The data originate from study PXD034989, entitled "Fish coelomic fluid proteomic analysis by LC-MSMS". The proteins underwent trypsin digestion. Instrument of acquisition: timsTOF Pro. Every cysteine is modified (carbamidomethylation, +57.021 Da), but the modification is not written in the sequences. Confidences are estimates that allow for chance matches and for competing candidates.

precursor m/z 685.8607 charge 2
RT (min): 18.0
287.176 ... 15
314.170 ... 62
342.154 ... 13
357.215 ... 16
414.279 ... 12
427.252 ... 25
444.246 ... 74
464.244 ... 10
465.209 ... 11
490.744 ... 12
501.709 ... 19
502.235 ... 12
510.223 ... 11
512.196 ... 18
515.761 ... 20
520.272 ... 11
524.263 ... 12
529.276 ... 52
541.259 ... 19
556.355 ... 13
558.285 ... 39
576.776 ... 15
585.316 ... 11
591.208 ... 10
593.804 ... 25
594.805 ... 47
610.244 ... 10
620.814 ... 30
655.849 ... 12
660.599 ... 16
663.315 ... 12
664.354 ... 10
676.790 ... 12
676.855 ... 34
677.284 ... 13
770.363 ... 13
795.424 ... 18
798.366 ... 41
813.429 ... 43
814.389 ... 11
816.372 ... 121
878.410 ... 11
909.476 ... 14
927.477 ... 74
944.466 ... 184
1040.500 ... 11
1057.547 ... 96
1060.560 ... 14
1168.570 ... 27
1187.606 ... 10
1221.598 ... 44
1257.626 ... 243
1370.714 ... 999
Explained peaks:
  444.246 y4
  558.285 y5 +N
  816.372 y7 +EE
  944.466 y8 +K
  1057.547 y9 +L
  529.276 y9++
  593.804 y10++ +E
  1257.626 y11 +A
  314.170 b3 +IAE
  427.252 b4 +L
  813.429 b7 +KEE
  927.477 b8 +N
  464.244 b8++
  541.259 y5-NH3
  798.366 y7-H2O
  520.272 y9-H2O++
  1168.570 y10-H2O
  795.424 b7-H2O
  909.476 b8-H2O
  676.855 p-H2O++
  1370.714 p
Sequences that fit:
1. IAELKEENPEAK (prob. 0.99)
Modifications: none | Molecular formula: C59H99N15O22 | Calculated mass: 1369.7089 Da | Protein: Leucine-rich repeat-containing protein DDB_G0290503 isoform X1 (LOC106569441, A0ABM3CUI0) | Protein positions: 664-675